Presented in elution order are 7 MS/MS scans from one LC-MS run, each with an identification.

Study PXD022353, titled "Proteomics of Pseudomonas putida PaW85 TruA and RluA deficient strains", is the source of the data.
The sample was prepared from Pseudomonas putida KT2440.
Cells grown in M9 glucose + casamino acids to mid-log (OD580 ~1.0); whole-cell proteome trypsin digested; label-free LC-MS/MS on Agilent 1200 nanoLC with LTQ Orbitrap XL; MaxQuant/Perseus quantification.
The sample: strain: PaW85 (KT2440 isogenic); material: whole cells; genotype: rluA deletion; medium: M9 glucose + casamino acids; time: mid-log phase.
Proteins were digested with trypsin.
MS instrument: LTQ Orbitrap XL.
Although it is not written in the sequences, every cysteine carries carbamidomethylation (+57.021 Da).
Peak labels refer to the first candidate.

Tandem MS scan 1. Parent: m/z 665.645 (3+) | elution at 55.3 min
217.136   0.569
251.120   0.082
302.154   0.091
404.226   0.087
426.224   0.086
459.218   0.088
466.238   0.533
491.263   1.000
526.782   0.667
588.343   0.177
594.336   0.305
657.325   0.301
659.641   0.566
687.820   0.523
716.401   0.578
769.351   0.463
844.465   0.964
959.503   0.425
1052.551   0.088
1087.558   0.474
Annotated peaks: y(4)+ at 466.238, y(5)+ at 594.336, y(8)++ at 426.224, y(13)++ at 687.820, y(14)++ at 769.351, precursor-H2O+++ at 659.641
Best match: ETVQYHEGAEAADKGAYR (90%)
PTMs: none

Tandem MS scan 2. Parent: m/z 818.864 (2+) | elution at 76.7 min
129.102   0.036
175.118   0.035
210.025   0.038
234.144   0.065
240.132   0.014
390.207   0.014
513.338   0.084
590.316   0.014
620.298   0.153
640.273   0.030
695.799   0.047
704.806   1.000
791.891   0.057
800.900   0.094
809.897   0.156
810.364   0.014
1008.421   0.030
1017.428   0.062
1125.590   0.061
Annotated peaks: y(1)+ at 175.118, y(4)+ at 390.207, y(6)+ at 620.298, y(12)++ at 704.806, b(8)+ at 1017.428, y(12)-H2O++ at 695.799
Best match: LDERDSWDTETGGR (90%)
PTMs: none

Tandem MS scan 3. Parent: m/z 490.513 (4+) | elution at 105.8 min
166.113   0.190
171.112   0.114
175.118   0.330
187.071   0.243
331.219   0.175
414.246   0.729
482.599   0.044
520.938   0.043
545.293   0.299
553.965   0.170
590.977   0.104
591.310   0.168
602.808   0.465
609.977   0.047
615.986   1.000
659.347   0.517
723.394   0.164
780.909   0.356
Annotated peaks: y(1)+ at 175.118, y(2)+ at 331.219, y(2)++ at 166.113, y(7)++ at 414.246, y(9)++ at 545.293, y(10)++ at 602.808, y(11)++ at 659.347, y(12)++ at 723.394, y(12)+++ at 482.599, y(13)++ at 780.909, y(13)+++ at 520.938, y(14)+++ at 553.965, y(16)+++ at 615.986, b(2)+ at 171.112, internal GE at 187.071
Best match: LGEVDKIDFDGVKPDRR (99%)
PTMs: none

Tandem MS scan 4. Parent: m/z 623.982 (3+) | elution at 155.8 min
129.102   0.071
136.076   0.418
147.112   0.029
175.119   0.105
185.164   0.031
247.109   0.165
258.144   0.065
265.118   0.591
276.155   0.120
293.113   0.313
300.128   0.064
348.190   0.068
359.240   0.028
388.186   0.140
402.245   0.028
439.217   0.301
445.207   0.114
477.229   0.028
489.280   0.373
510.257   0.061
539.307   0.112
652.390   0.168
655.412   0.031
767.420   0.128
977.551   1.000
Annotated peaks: y(1)+ at 175.119, y(3)+ at 402.245, y(4)+ at 539.307, y(5)+ at 652.390, y(6)+ at 767.420, y(8)+ at 977.551, y(8)++ at 489.280, b(2)+ at 293.113, b(3)-H2O+ at 388.186, b(4)-H2O+ at 445.207, a(2)+ at 265.118, internal NGQ at 300.128, immonium Y at 136.076
Best match: EYLGMNGQPLDLHNLR (90%)
PTMs: none

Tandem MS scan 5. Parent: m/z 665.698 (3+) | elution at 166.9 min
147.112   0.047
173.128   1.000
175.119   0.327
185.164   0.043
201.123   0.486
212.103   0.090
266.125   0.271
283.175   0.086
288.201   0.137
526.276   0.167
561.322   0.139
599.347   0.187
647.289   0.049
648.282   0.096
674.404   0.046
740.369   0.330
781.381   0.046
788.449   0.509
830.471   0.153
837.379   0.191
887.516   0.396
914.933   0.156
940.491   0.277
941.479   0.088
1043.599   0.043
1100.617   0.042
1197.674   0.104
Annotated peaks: y(1)+ at 147.112, y(5)+ at 561.322, y(6)+ at 674.404, y(7)+ at 788.449, y(8)+ at 887.516, y(10)+ at 1043.599, y(11)+ at 1100.617, y(12)+ at 1197.674, y(12)++ at 599.347, b(2)+ at 201.123, b(8)-NH3+ at 781.381, a(2)+ at 173.128, internal NP at 212.103
Best match: TVANQLGNPGGVVNIDVSLK (90%)
PTMs: none

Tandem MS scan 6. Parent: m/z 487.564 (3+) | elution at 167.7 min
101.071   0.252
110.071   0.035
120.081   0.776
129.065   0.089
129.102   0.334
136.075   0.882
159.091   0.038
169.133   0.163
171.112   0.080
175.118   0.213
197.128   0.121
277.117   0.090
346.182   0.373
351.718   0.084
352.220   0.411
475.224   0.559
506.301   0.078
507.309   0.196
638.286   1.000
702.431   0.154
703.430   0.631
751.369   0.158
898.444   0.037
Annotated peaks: y(1)+ at 175.118, y(3)+ at 346.182, y(4)+ at 475.224, y(5)+ at 638.286, y(6)+ at 751.369, y(7)+ at 898.444, b(2)+ at 129.065, a(2)+ at 101.071, internal FE at 277.117, immonium F at 120.081, immonium Y at 136.075
Best match: GAGTFEFLYENGR (99%)
PTMs: none

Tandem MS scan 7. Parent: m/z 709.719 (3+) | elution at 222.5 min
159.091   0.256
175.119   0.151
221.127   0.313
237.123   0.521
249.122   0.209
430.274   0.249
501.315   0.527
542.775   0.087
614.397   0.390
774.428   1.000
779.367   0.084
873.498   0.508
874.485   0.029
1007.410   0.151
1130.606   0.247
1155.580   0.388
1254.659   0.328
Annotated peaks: y(1)+ at 175.119, y(4)+ at 430.274, y(5)+ at 501.315, y(6)+ at 614.397, y(7)+ at 774.428, y(8)+ at 873.498, b(2)+ at 249.122, b(9)++ at 542.775, b(10)+ at 1155.580, b(11)+ at 1254.659, a(2)+ at 221.127
Best match: TFIQTHQLDAVVCIAAALR (99%)
PTMs: only the fixed ones